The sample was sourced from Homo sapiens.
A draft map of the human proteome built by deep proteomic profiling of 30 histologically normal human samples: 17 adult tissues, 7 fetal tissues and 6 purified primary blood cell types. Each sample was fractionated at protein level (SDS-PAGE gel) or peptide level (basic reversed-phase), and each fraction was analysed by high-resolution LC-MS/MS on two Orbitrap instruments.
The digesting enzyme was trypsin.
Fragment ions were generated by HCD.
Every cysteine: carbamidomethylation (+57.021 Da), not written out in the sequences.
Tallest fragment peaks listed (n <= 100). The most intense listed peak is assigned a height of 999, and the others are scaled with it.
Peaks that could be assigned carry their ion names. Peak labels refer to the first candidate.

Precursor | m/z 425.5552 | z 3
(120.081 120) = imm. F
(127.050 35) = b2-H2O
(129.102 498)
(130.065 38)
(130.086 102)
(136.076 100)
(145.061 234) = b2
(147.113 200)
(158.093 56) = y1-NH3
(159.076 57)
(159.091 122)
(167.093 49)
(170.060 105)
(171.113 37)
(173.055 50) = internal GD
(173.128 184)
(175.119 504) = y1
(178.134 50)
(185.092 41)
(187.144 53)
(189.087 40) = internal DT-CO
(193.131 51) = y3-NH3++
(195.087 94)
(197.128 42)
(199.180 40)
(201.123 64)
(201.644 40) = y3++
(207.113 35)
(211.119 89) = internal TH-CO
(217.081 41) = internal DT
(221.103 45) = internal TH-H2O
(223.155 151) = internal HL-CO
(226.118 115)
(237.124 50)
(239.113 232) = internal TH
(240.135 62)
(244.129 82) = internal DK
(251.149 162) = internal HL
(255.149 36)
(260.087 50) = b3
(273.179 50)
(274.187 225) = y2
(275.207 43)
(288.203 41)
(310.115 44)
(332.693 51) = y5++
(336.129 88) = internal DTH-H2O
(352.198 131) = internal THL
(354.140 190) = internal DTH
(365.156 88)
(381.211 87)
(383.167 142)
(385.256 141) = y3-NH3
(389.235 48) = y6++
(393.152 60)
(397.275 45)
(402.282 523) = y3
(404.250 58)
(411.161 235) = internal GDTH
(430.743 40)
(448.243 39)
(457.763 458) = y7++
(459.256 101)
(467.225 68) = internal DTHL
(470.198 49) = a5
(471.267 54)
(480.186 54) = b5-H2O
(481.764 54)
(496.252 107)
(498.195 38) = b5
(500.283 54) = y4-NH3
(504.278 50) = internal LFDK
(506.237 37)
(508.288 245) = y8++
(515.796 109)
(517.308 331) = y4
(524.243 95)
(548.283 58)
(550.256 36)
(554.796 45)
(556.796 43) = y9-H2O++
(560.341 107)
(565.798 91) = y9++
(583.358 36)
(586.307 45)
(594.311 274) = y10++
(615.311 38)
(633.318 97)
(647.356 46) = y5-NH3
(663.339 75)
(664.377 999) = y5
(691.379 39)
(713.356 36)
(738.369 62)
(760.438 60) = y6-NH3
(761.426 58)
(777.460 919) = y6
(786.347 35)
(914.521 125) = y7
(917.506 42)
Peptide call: SGDTHLFDKVR (99%)
Chemical formula: C55H87N17O18
Backbone bonds with an ion: 10 of 10
Observed mass: 1273.644 Da
Order taken from the database: none